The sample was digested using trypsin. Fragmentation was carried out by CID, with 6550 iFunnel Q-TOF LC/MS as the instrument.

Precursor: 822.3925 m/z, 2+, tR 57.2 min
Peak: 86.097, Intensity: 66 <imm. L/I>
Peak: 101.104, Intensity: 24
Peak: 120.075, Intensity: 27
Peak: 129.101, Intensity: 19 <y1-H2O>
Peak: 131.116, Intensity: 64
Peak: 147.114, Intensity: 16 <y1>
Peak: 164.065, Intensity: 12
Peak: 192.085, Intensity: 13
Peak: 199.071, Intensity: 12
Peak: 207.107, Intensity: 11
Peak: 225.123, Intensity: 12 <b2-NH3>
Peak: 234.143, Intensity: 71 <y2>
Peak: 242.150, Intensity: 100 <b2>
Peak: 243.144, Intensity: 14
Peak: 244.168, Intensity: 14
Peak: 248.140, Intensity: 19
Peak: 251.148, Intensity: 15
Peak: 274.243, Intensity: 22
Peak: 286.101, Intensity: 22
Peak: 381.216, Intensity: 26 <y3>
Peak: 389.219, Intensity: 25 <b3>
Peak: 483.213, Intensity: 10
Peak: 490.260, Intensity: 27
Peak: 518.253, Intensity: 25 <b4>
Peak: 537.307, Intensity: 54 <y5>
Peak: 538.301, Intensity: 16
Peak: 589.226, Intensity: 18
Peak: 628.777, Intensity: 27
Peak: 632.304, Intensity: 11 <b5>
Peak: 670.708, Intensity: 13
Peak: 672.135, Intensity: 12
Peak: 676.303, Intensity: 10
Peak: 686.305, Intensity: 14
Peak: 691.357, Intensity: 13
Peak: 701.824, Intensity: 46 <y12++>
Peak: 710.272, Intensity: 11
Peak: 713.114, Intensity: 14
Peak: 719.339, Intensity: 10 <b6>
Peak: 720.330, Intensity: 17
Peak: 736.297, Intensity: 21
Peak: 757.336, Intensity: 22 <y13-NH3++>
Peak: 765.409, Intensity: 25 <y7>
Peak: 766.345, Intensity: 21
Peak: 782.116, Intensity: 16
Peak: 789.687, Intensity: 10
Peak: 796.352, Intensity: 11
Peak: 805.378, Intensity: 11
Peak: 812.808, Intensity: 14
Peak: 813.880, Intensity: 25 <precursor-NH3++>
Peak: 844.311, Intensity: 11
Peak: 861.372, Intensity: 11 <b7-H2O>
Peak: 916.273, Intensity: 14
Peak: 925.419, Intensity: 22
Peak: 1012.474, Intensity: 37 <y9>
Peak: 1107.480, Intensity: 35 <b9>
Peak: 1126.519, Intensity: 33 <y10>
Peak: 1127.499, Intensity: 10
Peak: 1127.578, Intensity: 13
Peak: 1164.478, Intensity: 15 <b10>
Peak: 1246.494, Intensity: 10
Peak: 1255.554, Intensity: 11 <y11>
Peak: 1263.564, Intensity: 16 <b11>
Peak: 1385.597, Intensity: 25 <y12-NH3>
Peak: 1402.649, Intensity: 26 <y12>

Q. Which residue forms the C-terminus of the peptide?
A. Residue: lysine (K).

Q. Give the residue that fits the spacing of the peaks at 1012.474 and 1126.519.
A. gap=114.045; residue=asparagine (N); residue mass=114.043

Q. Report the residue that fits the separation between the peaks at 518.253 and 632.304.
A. Here the gap is 114.051, a match for asparagine (N) with its residue mass of 114.043.

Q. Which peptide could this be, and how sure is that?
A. LQFENSC[Carbamidomethyl]EVGVFSK
Confidence: confident, 99%

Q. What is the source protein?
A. Eukaryotic translation initiation factor 6 (EIF6, W9RQ79, Morus notabilis), residues 174 to 187.